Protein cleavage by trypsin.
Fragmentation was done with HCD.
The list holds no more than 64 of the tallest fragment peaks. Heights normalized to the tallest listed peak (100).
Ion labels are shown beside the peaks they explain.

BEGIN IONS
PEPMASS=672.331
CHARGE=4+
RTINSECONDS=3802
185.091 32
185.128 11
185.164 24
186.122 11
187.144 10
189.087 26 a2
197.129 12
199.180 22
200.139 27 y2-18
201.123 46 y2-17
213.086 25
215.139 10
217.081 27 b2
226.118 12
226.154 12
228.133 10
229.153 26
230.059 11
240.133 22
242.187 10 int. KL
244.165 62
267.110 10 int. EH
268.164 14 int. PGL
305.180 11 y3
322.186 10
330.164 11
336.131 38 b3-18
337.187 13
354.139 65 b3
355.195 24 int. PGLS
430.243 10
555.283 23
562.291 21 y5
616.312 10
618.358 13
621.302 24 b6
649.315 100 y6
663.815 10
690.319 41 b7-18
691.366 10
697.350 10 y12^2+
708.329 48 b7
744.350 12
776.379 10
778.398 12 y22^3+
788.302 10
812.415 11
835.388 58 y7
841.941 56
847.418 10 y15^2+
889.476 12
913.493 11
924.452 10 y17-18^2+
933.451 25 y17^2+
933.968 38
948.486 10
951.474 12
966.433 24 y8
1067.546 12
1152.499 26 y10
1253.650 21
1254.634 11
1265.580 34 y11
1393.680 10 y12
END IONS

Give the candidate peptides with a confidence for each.
#1 SEHPGLSIGDTAKKLGEMWSEQSAK, confident

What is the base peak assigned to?
The peak at m/z 649.315 comes from y6, that is, the last 6 residues (SEQSAK), charge 1+.

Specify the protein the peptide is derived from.
High mobility group protein B2 (HMGB2, P26583), residues 115 to 139.